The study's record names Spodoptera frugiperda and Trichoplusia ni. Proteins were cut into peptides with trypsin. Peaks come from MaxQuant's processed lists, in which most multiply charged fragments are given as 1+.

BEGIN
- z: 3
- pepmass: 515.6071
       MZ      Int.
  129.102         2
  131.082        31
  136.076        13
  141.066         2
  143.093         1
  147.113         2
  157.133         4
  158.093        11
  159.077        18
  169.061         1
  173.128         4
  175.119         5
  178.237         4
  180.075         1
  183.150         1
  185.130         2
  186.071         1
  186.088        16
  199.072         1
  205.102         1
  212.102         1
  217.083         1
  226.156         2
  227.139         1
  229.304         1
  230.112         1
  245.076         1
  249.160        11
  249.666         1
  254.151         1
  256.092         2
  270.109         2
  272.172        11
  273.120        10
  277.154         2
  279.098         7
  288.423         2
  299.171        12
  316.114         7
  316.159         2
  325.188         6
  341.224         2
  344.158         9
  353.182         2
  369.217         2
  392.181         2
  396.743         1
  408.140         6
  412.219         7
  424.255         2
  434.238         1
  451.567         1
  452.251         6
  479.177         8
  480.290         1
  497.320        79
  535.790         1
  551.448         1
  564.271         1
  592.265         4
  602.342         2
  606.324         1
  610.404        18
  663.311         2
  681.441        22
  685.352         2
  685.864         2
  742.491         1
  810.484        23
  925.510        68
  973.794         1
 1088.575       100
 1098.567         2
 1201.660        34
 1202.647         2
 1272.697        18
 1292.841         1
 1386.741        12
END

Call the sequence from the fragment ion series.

Converting the precursor at m/z 515.6071 (3+) to neutral mass gives 1543.799 Da.

y ladder (C-terminus first), start = water + proton (19.018):
y1 175.119: +156.101 = R
y2 272.172: +97.053 = P
y4 497.320: +225.148 = possibly K + P (order not shown)
y5 610.404: +113.084 = L/I
y6 681.441: +71.037 = A
y7 810.484: +129.043 = E
y8 925.510: +115.026 = D
y9 1088.575: +163.065 = Y
y10 1201.660: +113.085 = L/I
y11 1272.697: +71.037 = A
y12 1386.741: +114.044 = N
Last y -> MH+ (whole peptide): 158.07 = possibly A + S, or G + T (order not shown)

The b series is read from the N-terminus and starts from a proton (1.007):
b2 159.077: +158.070 = possibly A + S, or G + T (order not shown)
b3 273.120: +114.043 = N
b4 344.158: +71.038 = A

The steps fix [158.070]NALYDEAL[225.148]PR, where a mass stands for residues that they leave open. I and L are not distinguished.

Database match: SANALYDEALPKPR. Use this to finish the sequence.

Gap 158.070 -> SA (158.069)
Gap 225.148 -> PK (225.148)
Total: 1543.799 Da calculated, 1543.799 Da from the precursor.

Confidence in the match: confident
Peak assignments:
a2 131.082
imm Y 136.076
b2-H2O 141.066
AL-CO internal 157.133
y1-NH3 158.093
b2 159.077
y1 175.119
AL internal 185.130
AN internal 186.088
DE-CO internal 217.083
PK internal 226.156
DE internal 245.076
y4++ 249.160
b3-NH3 256.092
y2 272.172
b3 273.120
LY internal 277.154
YD internal 279.098
NAL internal 299.171
DEA internal 316.114
y6++ 341.224
b4 344.158
LYD internal 392.181
y7-H2O++ 396.743
YDE internal 408.140
YDEA internal 479.177
y4-NH3 480.290
y4 497.320
y9-H2O++ 535.790
y5 610.404
y6 681.441
y7 810.484
y8 925.510
y9 1088.575
y10 1201.660
y11 1272.697
y12 1386.741